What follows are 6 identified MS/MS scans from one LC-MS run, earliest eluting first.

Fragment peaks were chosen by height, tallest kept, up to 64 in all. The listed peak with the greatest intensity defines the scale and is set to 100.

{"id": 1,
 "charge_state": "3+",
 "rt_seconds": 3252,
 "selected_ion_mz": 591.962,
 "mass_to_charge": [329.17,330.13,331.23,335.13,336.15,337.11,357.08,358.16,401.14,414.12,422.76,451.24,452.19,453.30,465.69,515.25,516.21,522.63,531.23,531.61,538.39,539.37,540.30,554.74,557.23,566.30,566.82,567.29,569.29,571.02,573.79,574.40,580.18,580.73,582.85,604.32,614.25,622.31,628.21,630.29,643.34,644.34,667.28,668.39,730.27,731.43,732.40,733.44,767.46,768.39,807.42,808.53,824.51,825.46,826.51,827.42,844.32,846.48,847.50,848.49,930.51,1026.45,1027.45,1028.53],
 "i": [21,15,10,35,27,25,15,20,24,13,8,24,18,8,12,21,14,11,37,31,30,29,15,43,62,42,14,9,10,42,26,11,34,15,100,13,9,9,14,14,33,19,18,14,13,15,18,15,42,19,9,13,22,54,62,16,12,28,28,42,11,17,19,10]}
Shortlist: {"[TMTpro]-DIAYYNSGANPER": "99%"}
Modified residues: a TMTpro tag on the N-terminus
Molecular formula: C71[13C]7H117N19[15N]2O26
Bonds covered: 7 of 12
Fragment assignments: y3 at 401.14; y4 at 515.25; y6 at 643.34; y7 at 730.27; y8 at 844.32; y8++ at 422.76; b3 at 604.32; b4 at 767.46; b5 at 930.51; b7++ at 566.30; b9++ at 630.29; y5-NH3 at 569.29; b7-H2O++ at 557.23; b4 iso1 at 768.39

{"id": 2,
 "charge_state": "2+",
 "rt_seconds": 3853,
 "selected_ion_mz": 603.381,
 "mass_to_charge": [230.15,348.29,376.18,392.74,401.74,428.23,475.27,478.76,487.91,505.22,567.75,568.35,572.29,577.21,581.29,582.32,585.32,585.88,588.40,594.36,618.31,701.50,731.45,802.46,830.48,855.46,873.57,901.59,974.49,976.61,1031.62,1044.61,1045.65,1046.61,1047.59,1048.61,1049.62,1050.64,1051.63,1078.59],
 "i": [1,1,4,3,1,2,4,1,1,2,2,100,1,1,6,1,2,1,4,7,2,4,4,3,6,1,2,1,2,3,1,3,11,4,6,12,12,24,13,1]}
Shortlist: {"[TMTpro]-AVLLTATGR": "90%"}
Modified residues: a TMTpro tag on the N-terminus
Molecular formula: C47[13C]7H97N13[15N]2O15
Bonds covered: 7 of 8
Fragment assignments: y7 at 731.45; y8 at 830.48; b1 at 376.18; b2 at 475.27; b3 at 588.40; b4 at 701.50; b5 at 802.46; b6 at 873.57; b8 at 1031.62; parent-H2O++ at 594.36

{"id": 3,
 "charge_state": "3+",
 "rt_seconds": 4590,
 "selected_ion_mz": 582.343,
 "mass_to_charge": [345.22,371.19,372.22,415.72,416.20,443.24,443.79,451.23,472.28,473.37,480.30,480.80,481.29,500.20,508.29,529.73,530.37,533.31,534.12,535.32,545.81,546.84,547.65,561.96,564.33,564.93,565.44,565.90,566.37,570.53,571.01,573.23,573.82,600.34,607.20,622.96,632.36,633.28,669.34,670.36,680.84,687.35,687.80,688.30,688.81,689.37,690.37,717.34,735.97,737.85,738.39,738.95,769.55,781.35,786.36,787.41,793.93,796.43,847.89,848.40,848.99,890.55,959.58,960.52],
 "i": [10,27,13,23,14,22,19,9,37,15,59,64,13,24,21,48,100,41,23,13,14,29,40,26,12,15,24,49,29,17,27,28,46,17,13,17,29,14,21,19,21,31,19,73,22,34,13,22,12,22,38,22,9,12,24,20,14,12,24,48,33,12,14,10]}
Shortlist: {"[TMTpro]-IAVELEVSQTPVR": "90%"}
Modified residues: a TMTpro tag on the N-terminus
Molecular formula: C71[13C]7H134N18[15N]2O24
Bonds covered: 6 of 12
Fragment assignments: y3 at 371.19; y4 at 472.28; y5 at 600.34; y6 at 687.35; y7 at 786.36; b4 at 717.34; b6 at 959.58; b6++ at 480.30; b7++ at 529.73; b8++ at 573.82; b10++ at 688.30; y4 iso1 at 473.37; b6 iso1 at 960.52

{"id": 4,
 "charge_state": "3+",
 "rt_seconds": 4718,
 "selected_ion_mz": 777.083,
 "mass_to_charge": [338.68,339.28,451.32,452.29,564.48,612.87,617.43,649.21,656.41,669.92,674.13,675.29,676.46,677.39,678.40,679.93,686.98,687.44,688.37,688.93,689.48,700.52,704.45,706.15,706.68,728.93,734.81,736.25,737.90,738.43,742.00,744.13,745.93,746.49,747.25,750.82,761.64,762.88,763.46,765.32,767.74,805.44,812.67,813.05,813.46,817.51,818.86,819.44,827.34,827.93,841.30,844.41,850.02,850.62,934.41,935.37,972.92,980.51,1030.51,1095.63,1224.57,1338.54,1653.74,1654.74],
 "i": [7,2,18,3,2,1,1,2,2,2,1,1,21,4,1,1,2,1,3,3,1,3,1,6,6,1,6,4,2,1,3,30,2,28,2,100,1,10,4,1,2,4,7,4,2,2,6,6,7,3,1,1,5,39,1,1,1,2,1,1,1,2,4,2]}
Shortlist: {"[TMTpro]-AQLSLYDENWEPQK[TMTpro]": "90%"}
Modified residues: a TMTpro tag on the N-terminus and a TMTpro tag on K14
Molecular formula: C93[13C]14H163N21[15N]4O32
Bonds covered: 6 of 13
Fragment assignments: y1 at 451.32; y3 at 676.46; y3++ at 338.68; y4 at 805.44; b5 at 817.51; b7 at 1095.63; b9 at 1338.54; b9++ at 669.92; b10++ at 762.88; b11 at 1653.74; b11++ at 827.34; y1 iso1 at 452.29; y3 iso1 at 677.39; b11 iso1 at 1654.74

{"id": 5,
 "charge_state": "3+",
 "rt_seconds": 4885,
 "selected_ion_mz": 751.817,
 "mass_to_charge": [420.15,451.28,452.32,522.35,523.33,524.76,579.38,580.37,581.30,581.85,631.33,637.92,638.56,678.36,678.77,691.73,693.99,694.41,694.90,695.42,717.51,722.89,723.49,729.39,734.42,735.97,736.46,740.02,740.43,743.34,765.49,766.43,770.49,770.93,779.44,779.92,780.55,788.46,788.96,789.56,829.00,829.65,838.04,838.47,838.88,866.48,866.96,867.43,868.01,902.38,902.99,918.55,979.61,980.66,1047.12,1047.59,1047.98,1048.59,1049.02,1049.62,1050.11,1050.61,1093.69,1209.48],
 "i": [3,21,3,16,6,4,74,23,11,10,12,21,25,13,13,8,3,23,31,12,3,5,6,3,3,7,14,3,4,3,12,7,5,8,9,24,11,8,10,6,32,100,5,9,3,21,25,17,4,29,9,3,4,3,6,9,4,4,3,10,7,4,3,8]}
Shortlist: {"[TMTpro]-DK[TMTpro]PVILLTSVGAK[TMTpro]": "99%"}
Modified residues: a TMTpro tag on the N-terminus, a TMTpro tag on K2 and a TMTpro tag on K13
Molecular formula: C85[13C]21H184N18[15N]6O27
Bonds covered: 9 of 12
Fragment assignments: y1 at 451.28; y2 at 522.35; y3 at 579.38; y4 at 678.36; y5 at 765.49; y6 at 866.48; y7 at 979.61; b1 at 420.15; b5++ at 581.85; b6++ at 637.92; b7++ at 694.90; b9++ at 788.96; b10++ at 838.47; b11++ at 866.96; b12++ at 902.38; b9-H2O++ at 779.44; b10-H2O++ at 829.00; b8-NH3++ or b8-H2O++ at 736.46; y1 iso1 at 452.32; y2 iso1 at 523.33; y3 iso1 at 580.37; y5 iso1 at 766.43; y7 iso1 at 980.66

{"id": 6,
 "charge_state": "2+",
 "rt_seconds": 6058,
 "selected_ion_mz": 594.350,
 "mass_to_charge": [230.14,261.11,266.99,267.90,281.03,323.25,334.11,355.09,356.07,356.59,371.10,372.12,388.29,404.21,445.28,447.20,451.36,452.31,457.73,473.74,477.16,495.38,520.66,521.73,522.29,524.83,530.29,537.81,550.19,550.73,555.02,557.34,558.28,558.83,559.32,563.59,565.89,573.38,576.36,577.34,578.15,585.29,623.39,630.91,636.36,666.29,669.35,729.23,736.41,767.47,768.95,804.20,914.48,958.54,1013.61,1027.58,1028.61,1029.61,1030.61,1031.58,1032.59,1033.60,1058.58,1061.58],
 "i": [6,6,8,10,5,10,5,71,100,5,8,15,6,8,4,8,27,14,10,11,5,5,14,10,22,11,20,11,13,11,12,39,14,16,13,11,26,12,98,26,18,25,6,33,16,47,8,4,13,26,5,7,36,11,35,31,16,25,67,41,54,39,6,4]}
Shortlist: {"[TMTpro]-FLAMFVR": "90%"}
Modified residues: a TMTpro tag on the N-terminus
Molecular formula: C51[13C]7H91N11[15N]2O11S
Bonds covered: 6 of 6
Fragment assignments: y5 at 623.39; y6 at 736.41; b3 at 636.36; b4 at 767.47; b5 at 914.48; b6 at 1013.61; y3-NH3 at 404.21; parent-H2O++ at 585.29

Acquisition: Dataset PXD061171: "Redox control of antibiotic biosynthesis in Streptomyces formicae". The specimen is from Streptomyces formicae. Experimental condition: material: whole-cell biomass; medium: SFM agar; time: 5 days growth. Digestion was done with trypsin. Mass spectrometer Orbitrap Eclipse, fragmentation CID. Fragments were measured at unit resolution, so match them within 0.5 m/z.